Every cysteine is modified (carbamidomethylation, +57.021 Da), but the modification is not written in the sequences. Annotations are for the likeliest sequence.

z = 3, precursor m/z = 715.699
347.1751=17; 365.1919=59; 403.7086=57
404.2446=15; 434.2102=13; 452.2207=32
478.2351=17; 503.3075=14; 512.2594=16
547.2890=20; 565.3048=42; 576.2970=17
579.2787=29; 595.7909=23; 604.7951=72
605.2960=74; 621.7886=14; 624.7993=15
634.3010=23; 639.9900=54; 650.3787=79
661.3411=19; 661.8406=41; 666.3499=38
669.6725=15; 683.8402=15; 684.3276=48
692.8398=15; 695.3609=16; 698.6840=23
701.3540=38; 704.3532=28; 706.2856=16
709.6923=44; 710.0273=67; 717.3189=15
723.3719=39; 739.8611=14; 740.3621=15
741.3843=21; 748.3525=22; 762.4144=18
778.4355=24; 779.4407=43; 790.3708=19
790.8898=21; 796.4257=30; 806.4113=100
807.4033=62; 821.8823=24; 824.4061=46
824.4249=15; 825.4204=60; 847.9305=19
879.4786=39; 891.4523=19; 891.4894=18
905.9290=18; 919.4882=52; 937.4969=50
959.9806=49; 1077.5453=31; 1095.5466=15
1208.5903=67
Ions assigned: 404.24 (y4), 503.31 (y5), 650.38 (y6), 778.44 (y7), 879.48 (y8), 1077.55 (y10), 1208.59 (y11), 604.80 (y11^2+), 661.34 (y12^2+), 740.36 (y14^2+), 790.89 (y15^2+), 639.99 (y18^3+), 365.19 (b3), 452.22 (b4), 565.30 (b5), 666.35 (b6), 723.37 (b7), 824.42 (b8), 937.50 (b9), 576.30 (b11^2+), 684.33 (b13^2+), 748.35 (b14^2+), 821.88 (b15^2+), 595.79 (y11-H2O^2+), 347.18 (b3-H2O), 434.21 (b4-H2O), 547.29 (b5-H2O), 806.41 (b8-H2O), 807.40 (b8-NH3), 403.71 (b8-H2O^2+), 919.49 (b9-H2O), 624.80 (b12-H2O^2+), 905.93 (b17-H2O^2+), 796.43 (a8), 709.69 (p-H2O^3+), 710.03 (p-NH3^3+), 605.30 (y11^2+ 13C)
First choice: NLHSITGTLMT[Dehydrated]DTQFVSAVK (0.55); else NLHSITGTLMTD[Dehydrated]TQFVSAVK (0.30)
The peaks do not settle the modification site.
Neutral mass: 2144.075 Da

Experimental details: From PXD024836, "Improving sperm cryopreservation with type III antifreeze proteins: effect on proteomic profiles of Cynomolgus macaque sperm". Conditions of this sample: organism: Macaca fascicularis; material: sperm. The protein sample was treated with trypsin for digestion. What were the spectra measured on? timsTOF Pro.